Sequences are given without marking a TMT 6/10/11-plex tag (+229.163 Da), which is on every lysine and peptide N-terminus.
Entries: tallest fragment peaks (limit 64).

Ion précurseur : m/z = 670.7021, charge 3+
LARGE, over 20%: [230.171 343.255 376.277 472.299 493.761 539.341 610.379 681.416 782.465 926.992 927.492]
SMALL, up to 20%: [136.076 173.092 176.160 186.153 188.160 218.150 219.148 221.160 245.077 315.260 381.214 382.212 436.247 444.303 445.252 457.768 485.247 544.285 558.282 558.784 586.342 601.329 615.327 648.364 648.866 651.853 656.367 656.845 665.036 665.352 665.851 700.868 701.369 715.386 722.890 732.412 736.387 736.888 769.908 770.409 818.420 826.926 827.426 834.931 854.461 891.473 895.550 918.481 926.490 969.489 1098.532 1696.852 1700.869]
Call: LENERDELTAAYK
Estimated confidence: confident
Calculated mass: 2009.0835 Da
Share of listed intensity explained: 64%
From protein: Paramyosin, long form (Prm, P35415)
Protein positions: 462-474
Order not fixed by the main ion series: none
Fragment ions:
- y1, 376.28
- y2, 539.34
- y3, 610.38
- y4, 681.42
- y5, 782.47
- y6, 895.55
- y9^2, 648.36
- y11^2, 769.91
- b1, 343.26
- b2, 472.30
- b3, 586.34
- b4, 715.39
- b5^2, 436.25
- b6^2, 493.76
- b7^2, 558.28
- b9^2, 665.35
- b10^2, 700.87
- b11^2, 736.39
- b5-17, 854.46
- b6-17, 969.49
- b6-17^2, 485.25
- b7-17, 1098.53
- a1, 315.26
- a2, 444.30
- internal TA, 173.09
- internal DE, 245.08
- Y immonium, 136.08
- tag ion, 230.17
- b7^2 13C, 558.78
- y9^2 13C, 648.87
- b10^2 13C, 701.37

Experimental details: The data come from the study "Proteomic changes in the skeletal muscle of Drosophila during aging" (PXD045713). Origin (species): Drosophila melanogaster. Digestion: trypsin. MS/MS on Orbitrap Fusion, fragmentation by HCD.